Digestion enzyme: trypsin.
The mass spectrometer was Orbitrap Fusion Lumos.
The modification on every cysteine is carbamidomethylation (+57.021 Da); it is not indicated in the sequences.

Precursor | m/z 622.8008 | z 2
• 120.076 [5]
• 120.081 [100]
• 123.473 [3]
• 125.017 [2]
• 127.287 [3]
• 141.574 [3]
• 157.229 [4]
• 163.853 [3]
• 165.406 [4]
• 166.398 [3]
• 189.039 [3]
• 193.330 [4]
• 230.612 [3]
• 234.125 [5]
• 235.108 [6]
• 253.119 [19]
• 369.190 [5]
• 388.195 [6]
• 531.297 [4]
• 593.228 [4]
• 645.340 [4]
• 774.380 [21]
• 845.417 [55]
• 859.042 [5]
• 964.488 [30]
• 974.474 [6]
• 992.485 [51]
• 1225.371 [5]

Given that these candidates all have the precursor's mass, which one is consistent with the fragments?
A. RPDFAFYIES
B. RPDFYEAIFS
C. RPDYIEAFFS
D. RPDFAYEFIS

Answer: C
Matching the b and y ions to the spectrum gives 1 for A, 3 for B, 6 for C and 1 for D.

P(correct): 0.99
Ions assigned:
120.081,imm F
235.108,y(2)-18
253.119,y(2)
369.190,b(3)
645.340,b(5)
774.380,b(6)
845.417,b(7)
964.488,a(8)
974.474,b(8)-18
992.485,b(8)